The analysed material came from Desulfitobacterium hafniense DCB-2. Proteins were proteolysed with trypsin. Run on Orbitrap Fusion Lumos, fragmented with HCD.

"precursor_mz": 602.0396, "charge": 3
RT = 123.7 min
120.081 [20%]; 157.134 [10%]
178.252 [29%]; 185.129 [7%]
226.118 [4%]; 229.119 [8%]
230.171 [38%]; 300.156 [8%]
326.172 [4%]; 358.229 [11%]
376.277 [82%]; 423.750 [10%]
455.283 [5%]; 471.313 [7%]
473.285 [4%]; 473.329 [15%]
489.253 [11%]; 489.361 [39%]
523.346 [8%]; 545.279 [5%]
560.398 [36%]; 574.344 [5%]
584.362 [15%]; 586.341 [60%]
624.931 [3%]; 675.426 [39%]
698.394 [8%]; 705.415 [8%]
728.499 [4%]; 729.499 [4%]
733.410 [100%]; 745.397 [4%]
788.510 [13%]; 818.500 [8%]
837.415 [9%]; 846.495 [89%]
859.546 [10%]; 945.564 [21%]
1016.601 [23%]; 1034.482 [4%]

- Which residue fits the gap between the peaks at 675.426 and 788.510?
  The gap comes to 113.084. The residue that fits is leucine or isoleucine (L/I), residue mass 113.084.

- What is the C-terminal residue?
  K = lysine.

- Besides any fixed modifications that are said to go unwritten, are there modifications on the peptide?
  Yep: a TMT 6/10/11-plex tag on the N-terminus and a TMT 6/10/11-plex tag on K12.

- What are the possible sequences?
  [TMT6plex]-QLDFIVAIDALK[TMT6plex] (very strong)

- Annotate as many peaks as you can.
  376.28 = y1; 489.36 = y2; 560.40 = y3; 675.43 = y4; 788.51 = y5; 859.55 = y6; 358.23 = b1; 471.31 = b2; 586.34 = b3; 733.41 = b4; 846.50 = b5; 945.56 = b6; 1016.60 = b7; 705.42 = a4; 818.50 = a5; 157.13 = internal-AI-CO; 185.13 = internal-AI; 229.12 = internal-LD; 300.16 = internal-AID; 120.08 = imm. F; 230.17 = whole tag

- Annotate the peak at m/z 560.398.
  Ion: y3. m/z: 560.398. Corresponds to the last 3 residues (ALK), charge 1+.

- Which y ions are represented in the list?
  y1, y2, y3, y4, y5 and y6.

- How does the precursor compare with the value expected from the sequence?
  The theoretical value, m/z 602.0377, yields a relative error of +3.2 ppm.

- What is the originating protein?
  HD superfamily metal-dependent phosphohydrolase (Dhaf_3216, B8G1I3), residues 9 to 20.